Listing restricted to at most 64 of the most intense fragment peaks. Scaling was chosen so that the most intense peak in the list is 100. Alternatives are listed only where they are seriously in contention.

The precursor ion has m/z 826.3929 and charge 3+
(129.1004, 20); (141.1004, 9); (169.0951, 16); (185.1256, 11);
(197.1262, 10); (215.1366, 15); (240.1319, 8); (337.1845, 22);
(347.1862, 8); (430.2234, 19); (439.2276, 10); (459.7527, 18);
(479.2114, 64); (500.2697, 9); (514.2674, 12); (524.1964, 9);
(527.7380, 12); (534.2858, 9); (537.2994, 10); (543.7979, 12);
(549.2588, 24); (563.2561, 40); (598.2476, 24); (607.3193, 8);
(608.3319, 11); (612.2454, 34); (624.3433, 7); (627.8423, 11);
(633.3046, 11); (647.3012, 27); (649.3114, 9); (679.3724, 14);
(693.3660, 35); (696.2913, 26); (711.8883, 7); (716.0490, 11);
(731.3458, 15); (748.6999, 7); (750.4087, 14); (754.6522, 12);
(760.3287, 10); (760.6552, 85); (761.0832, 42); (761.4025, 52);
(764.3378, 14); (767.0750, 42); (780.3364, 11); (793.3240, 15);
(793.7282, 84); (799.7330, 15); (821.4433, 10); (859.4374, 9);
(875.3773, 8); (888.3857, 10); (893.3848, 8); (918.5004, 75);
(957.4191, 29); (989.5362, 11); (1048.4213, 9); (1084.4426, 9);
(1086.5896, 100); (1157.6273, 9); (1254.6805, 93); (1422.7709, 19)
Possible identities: {"YR[Label:13C(6)15N(4)]QR[Label:13C(6)15N(4)]S[Phospho]PS[Phospho]PAPAPAPAAAAGPPTR[Label:13C(6)15N(4)]": "99%"}
Modified residues: a heavy SILAC label on R2, a heavy SILAC label on R4, phosphorylation on S5, phosphorylation on S7 and a heavy SILAC label on R23
Calculated mass: 2476.1556 Da
Share of listed intensity explained: 64%
Protein's organism: Homo sapiens
Neutral mass: 2476.157 Da
Stretches of unproven order: Y1-R4, S5-P6, P8-A9, G19-T22
Fragment matches: PA-28 internal 141.1004, PA internal 169.0951, y1 185.1256, APA internal 240.1319, PAPA internal 337.1845, b5-98(2+) 347.1862, PAAAAG internal 439.2276, y10(2+) 459.7527, b7-98(2+) 479.2114, b8-98(2+) 527.7380, y5 537.2994, y12(2+) 543.7979, b9-98(2+) 563.2561, b4-17 607.3193, y6 608.3319, b9(2+) 612.2454, b4 624.3433, y14(2+) 627.8423, b11-98(2+) 647.3012, y7 679.3724, b5-98 693.3660, b11(2+) 696.2913, y16(2+) 711.8883, b13-98(2+) 731.3458, y8 750.4087, b13(2+) 780.3364, p-98(3+) 793.7282, y9 821.4433, b6 888.3857, y10 918.5004, b7-98 957.4191, y11 989.5362, y12 1086.5896, y13 1157.6273, y14 1254.6805, y16 1422.7709

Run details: Species: Homo sapiens. The instrument was Orbitrap Fusion.